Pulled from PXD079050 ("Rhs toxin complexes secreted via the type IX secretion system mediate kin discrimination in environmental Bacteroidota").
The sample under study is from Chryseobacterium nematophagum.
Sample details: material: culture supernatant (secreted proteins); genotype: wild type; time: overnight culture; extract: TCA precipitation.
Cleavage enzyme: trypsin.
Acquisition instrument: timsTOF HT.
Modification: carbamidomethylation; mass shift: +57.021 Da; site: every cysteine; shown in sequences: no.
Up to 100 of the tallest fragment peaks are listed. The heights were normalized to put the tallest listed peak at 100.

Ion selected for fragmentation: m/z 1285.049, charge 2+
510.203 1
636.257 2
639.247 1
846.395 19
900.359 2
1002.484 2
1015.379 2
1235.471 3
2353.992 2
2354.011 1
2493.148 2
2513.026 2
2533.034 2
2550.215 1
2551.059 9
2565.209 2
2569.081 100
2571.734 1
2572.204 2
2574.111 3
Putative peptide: TNMYENFDGYSTGSGVPLCWDR (high)
Formula: C111H157N29O38S2
Theoretical neutral mass: 2568.0686 Da
Share of listed intensity explained: 85%
Bond coverage: 9 of 21
Source protein: T9SS C-terminal target domain-containing protein (D1632_13480, A0A3M7L7M7)
Residues: 355-376
Species: Chryseobacterium nematophagum
Residues whose order the peaks leave open: T1-N2, M3-Y4, N6-F7, G9-Y10, S11-S14, G15-V16, P17-L18, C19-R22
Peak identities:
y4 636.257
y6 +PL 846.395
y8 +GV 1002.484
y20 2353.992
b4 510.203
b5 +E 639.247
b7 +NF 900.359
b8 +D 1015.379
b10 +GY 1235.471
prec 2569.081